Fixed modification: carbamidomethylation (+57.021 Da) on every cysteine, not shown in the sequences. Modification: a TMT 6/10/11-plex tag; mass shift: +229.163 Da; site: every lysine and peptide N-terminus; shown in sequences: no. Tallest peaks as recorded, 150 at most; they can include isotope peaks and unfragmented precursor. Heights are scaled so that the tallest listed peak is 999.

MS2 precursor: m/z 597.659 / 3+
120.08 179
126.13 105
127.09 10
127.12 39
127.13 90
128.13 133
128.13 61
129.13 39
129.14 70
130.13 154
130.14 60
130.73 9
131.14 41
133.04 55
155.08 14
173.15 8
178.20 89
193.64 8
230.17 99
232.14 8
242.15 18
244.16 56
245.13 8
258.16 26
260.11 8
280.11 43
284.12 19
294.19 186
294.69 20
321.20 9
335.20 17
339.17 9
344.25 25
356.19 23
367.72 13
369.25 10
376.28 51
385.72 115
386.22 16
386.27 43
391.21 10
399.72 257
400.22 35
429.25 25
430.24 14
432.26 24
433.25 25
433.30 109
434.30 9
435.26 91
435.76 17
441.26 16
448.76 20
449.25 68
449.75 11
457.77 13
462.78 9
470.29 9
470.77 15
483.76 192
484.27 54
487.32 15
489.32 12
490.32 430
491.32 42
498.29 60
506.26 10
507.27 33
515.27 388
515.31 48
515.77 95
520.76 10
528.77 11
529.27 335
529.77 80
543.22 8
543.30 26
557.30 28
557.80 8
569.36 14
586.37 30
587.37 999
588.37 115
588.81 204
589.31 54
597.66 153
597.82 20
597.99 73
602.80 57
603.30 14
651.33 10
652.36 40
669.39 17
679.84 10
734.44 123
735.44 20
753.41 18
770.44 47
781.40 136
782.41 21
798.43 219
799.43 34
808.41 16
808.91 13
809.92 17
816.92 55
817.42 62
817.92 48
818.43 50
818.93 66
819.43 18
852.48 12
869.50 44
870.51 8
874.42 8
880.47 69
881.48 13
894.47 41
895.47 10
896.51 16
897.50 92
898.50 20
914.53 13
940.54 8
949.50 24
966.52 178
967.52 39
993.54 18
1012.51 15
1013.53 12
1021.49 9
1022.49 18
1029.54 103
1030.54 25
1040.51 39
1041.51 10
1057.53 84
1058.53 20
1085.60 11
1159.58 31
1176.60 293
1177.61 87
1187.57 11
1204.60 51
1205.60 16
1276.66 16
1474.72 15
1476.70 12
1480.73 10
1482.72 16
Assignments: Imm-F (120.08) | reporter ion (126.13) | int(PG-28) (127.09) | reporter ion (127.12) | reporter ion (127.13) | reporter ion (128.13) | reporter ion (128.13) | reporter ion (129.13) | reporter ion (129.14) | reporter ion (130.13) | reporter ion (130.14) | reporter ion (131.14) | Imm-C(cam) (133.04) | int(PG) (155.08) | b1(2+) (193.64) | intact tag (230.17) | int(FP) (245.13) | b2(2+) (258.16) | int(VC) (260.11) | int(EPG) (284.12) | y4(2+) (294.19) | y4(2+)+i (294.69) | b4(2+) (335.20) | y5(2+) (367.72) | y1 (376.28) | b1 (386.27) | b5-17(2+) (391.21) | b5(2+) (399.72) | b5(2+)+i (400.22) | y2 (433.30) | y2+i (434.30) | b6(2+) (449.25) | b6(2+)+i (449.75) | a2 (487.32) | y3 (490.32) | y3+i (491.32) | b2-17 (498.29) | b2 (515.31) | b7-17(2+) (520.76) | b7(2+) (529.27) | b7(2+)+i (529.77) | int(PGEVC) (543.22) | y4-18 (569.36) | y4 (587.37) | y4+i (588.37) | precursor(3+) (597.66) | precursor(3+)+i (597.99) | b8(2+) (602.80) | b8(2+)+i (603.30) | b9(2+) (651.33) | b4-17 (652.36) | b4 (669.39) | b10(2+) (679.84) | y5 (734.44) | y5+i (735.44) | a5 (770.44) | b5-17 (781.40) | b5-17+i (782.41) | b5 (798.43) | b5+i (799.43) | a6 (869.50) | a6+i (870.51) | b6-17 (880.47) | b6-17+i (881.48) | y6 (894.47) | y6+i (895.47) | b6 (897.50) | b6+i (898.50) | y7 (993.54) | a7 (1029.54) | a7+i (1030.54) | b7-17 (1040.51) | b7-17+i (1041.51) | b7 (1057.53) | b7+i (1058.53) | a8 (1176.60) | a8+i (1177.61) | b8-17 (1187.57) | b8 (1204.60) | b8+i (1205.60) | y10 (1276.66)
Candidates, best first:
  REPGEVCFPGGK | secure
Elemental formula: C73[13C]8H129N19[15N]2O22S
Calculated monoisotopic mass: 1789.9551 Da
Explained intensity: 70%
Bond coverage: 10 of 11
Organism: Mus musculus

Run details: Species sampled: Mus musculus. Experimental condition: run type: fraction series; material: liver; genotype: Hlcs floxed; time: 24 h fasted; tmt mix: eGFP-injected control and iCre-injected Hlcs liver knockout; fraction: 1. Digestion enzyme: trypsin. Precursors were fragmented using HCD; instrument: Orbitrap Fusion Lumos.